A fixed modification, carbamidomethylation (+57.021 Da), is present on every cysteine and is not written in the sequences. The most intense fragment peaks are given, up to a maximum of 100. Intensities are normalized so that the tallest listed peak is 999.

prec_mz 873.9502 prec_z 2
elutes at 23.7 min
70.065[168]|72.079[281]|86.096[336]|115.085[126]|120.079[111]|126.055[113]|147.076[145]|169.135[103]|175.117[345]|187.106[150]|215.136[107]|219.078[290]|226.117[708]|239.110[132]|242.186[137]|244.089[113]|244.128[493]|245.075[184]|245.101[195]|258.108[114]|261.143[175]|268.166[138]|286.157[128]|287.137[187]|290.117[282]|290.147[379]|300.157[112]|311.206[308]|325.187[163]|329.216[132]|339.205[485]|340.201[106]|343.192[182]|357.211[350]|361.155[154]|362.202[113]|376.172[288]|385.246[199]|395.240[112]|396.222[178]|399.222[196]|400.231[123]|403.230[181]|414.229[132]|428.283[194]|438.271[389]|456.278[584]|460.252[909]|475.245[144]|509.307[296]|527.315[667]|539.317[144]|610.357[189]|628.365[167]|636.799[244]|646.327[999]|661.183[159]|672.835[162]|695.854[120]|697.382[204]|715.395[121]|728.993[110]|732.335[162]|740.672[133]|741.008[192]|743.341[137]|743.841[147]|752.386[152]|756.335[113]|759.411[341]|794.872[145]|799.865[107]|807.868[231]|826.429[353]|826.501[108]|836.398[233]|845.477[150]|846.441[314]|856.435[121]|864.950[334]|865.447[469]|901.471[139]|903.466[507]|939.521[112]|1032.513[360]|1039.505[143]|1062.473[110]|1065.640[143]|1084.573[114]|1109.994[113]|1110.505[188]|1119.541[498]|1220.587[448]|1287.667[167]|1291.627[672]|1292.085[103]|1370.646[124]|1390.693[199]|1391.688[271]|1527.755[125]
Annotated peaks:
imm(V): 72.08
imm(L/I): 86.10
a2: 115.09
y1: 175.12
TI internal: 215.14
b3-H2O: 226.12
b3: 244.13
y2: 290.15
a4: 329.22
b4-H2O: 339.21
b4: 357.21
ATIV internal: 385.25
y3: 403.23
a5: 428.28
b5-H2O: 438.27
b5: 456.28
y4: 460.25
b6-H2O: 509.31
b6: 527.32
b7-H2O: 610.36
b7: 628.37
y5: 646.33
y13^2: 695.85
b8-H2O: 697.38
b8: 715.40
y14^2: 752.39
y6: 759.41
b9-H2O: 826.43
y7: 846.44
precursor-H2O^2: 864.95
precursor-NH3^2: 865.45
b10: 901.47
y8: 903.47
y9: 1032.51
y10: 1119.54
y11: 1220.59
b13: 1287.67
y12: 1291.63
y13: 1390.69
y13 iso1: 1391.69
Putative peptide: AATIVATSEGSLWGLDR (99%)
PTMs: none
Formula: C76H123N21O26
Backbone bonds with an ion: 14 of 16
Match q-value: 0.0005
From protein: cAMP-dependent protein kinase type II-alpha regulatory subunit (PRKAR2A, A0A3Q2GUY5)
Observed mass: 1745.886 Da
Probable co-eluting peptide: SMAASGNLGHTPFVDEL (2+, m/z 873.41): b2 219.08, y2 261.14, b3 290.12, b4 361.16, y3 376.17, b8 732.34, b14 1370.65

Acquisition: In terms of species, the sample is from Equus caballus. Conditions of this sample: material: spermatozoa; method: reversed-phase UHPLC, positive ESI, Q-TOF, auto MS/MS, label-free. The digest was prepared with trypsin. Fragmentation was carried out by CID.